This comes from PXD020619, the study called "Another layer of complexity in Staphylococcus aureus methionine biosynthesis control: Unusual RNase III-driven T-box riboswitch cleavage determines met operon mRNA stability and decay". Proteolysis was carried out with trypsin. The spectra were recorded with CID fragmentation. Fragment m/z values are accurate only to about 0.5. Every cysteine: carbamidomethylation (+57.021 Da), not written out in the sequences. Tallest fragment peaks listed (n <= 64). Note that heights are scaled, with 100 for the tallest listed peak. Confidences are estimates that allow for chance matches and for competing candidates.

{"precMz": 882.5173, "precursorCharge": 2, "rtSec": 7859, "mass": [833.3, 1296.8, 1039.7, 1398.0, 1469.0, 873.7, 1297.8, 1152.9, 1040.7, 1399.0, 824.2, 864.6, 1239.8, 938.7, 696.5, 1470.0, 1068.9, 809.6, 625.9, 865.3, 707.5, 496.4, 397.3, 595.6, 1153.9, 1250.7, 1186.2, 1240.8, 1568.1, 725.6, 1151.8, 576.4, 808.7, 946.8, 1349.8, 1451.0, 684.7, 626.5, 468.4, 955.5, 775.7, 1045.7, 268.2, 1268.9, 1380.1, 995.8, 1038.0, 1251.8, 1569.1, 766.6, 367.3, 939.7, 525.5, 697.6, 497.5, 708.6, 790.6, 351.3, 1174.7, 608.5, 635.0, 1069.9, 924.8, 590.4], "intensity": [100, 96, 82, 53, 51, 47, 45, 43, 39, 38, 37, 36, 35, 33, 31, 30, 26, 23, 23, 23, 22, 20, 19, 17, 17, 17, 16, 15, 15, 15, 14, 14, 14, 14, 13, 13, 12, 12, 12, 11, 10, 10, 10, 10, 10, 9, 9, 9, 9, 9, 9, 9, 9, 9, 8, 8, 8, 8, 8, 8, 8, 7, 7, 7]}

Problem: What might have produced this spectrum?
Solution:
1) VPVATGSLTELTVVLEK[+8.0142] [confident, 99%]

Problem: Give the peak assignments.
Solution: {"a3": 268.2, "b4": 367.3, "y3": 397.3, "b5": 468.4, "y4": 496.4, "y4 M+1": 497.5, "b6": 525.5, "y5": 595.6, "b13^2+": 635.0, "y6": 696.5, "y6 M+1": 697.6, "b8-H2O": 707.5, "b8-H2O M+1": 708.6, "b8": 725.6, "y15-H2O^2+": 775.7, "y7": 809.6, "y16-H2O^2+": 824.2, "y16^2+": 833.3, "p-H2O^2+": 873.7, "y8": 938.7, "y8 M+1": 939.7, "b10": 955.5, "y9": 1039.7, "y9 M+1": 1040.7, "b12-H2O": 1151.8, "y10": 1152.9, "y10 M+1": 1153.9, "y11": 1239.8, "y11 M+1": 1240.8, "b13": 1268.9, "y12": 1296.8, "y12 M+1": 1297.8, "b14-H2O": 1349.8, "y13": 1398.0, "y13 M+1": 1399.0, "y14-H2O": 1451.0, "y14": 1469.0, "y14 M+1": 1470.0, "y15": 1568.1, "y15 M+1": 1569.1}

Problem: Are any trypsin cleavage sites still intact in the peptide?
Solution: The peptide contains none.

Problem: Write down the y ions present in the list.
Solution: y3, y4, y5, y6, y7, y8, y9, y10, y11, y12, y13, y14, y15 and y16.